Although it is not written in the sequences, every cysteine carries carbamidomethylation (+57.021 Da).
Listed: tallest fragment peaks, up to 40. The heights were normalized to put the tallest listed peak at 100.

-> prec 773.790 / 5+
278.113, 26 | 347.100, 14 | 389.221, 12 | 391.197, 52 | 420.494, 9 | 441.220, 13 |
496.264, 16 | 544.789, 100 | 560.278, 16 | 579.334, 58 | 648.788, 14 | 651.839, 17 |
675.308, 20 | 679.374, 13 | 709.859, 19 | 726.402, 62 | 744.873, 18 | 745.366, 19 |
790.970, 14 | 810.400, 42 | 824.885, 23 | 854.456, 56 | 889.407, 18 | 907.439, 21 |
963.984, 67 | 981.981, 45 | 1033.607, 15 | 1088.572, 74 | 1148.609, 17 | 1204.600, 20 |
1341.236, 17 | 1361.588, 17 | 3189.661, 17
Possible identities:
1) LFLFGEEPSKLDQDVLAALECADVDPHQFPAVHR selected as M+1: probable
Formula: C174H263N45O53S
Theoretical neutral mass: 3862.8989 Da
Intensity explained: 54%
Organism: Homo sapiens
Measured neutral mass: 3863.914 Da (M+1 peak)
Order not shown by the fragments: L1-K10, L11-D14, V15-L19, A22-D23, V24-D25, P30-R34
Fragment annotation:
mz,ion
579.33,y5
726.40,y6
854.46,y7
496.26,y8^2
1088.57,y9
544.79,y9^2
651.84,y11^2
744.87,y13^2
824.89,y14^2
889.41,y15^2
1148.61,b10
810.40,b14^2
347.10,int. CAD

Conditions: Sample origin: Homo sapiens. Protease used: trypsin. Spectra were acquired by HCD fragmentation.